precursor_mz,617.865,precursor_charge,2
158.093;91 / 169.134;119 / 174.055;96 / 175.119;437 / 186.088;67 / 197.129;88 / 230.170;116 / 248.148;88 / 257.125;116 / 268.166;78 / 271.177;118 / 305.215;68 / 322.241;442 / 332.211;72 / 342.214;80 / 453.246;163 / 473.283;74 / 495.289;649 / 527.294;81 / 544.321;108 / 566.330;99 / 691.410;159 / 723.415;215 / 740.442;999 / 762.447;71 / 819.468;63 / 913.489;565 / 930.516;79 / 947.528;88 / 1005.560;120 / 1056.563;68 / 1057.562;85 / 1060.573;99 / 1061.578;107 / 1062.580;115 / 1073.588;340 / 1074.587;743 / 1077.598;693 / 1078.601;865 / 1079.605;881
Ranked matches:
  (+304.21)-W(+3.99)PVAGQIR (prob. 90%)
Modified residues: a TMTpro tag on the N-terminus and oxidation to kynurenine on W1
Molecular formula: C50[13C]7H92N14[15N]2O14
Calculated mass: 1233.7154 Da
Explained intensity: 38%
Cleavages seen: 6 of 7
Neutral mass: 1233.715 Da
Peak identities: 740.44 [y7], 495.29 [b1], 175.12 [y1], 723.42 [y7-NH3], 453.25 [internal-PVAGQ], 691.41 [b3], 271.18 [y2-NH3], 257.13 [internal-AGQ], 544.32 [y5], 566.33 [internal-PVAGQI], 158.09 [y1-NH3], 947.53 [b6], 527.29 [y5-NH3], 268.17 [internal-PVA], 473.28 [y4], 762.45 [b4], 305.22 [whole tag], 819.47 [b5]

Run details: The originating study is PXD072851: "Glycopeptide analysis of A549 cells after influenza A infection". Host proteins cross-linked to influenza A haemagglutinin were knocked down by siRNA in A549 cells, and the effect on the host proteome and on haemagglutinin glycosylation after infection was measured. Full proteome and glycopeptide-enriched samples were TMT-labelled, pooled and pre-fractionated before LC-MS/MS; these runs are full-proteome fractions of one TMT set. Sample conditions: organism: Homo sapiens; influenza A virus; strain: A549; material: cells; fraction: F13. Enzymatic digestion was performed using trypsin. Fragmentation mode: HCD.